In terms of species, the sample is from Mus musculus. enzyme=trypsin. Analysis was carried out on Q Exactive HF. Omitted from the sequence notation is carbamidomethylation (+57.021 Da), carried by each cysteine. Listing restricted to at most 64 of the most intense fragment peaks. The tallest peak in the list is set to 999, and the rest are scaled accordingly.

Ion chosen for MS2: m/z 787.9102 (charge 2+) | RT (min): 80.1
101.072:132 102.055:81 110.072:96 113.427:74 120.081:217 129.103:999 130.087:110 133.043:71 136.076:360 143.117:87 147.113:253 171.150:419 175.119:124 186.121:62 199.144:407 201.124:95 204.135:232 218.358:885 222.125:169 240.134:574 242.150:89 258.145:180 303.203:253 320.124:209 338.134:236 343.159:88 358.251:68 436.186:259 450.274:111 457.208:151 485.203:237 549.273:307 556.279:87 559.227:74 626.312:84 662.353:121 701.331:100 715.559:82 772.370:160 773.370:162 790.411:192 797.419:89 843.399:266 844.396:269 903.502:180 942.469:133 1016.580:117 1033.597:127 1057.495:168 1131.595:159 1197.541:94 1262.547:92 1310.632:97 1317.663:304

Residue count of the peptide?
13 residues in total.

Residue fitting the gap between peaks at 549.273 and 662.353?
The residue mass of leucine or isoleucine (L/I) is 113.084, which matches the gap of 113.080.

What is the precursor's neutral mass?
It comes to 1573.806 Da, via (m/z − 1.00728) × 2.

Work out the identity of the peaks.
147.11 y1; 436.19 y3; 549.27 y4; 662.35 y5; 790.41 y6; 903.50 y7; 1016.58 y8; 1131.60 y9; 1317.66 y11; 258.15 b2; 559.23 b5; 129.10 y1-H2O; 130.09 y1-NH3; 240.13 b2-H2O; 102.06 a1; 101.07 imm(Q); 133.04 imm(C(cam))

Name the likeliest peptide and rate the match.
EKGEDLIQILCEK
Probability: 99%

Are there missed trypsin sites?
The count is 1, after K2.

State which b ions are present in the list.
b2 and b5.

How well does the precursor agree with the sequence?
The calculated m/z equals 787.9084; accordingly, the error equals +2.3 ppm.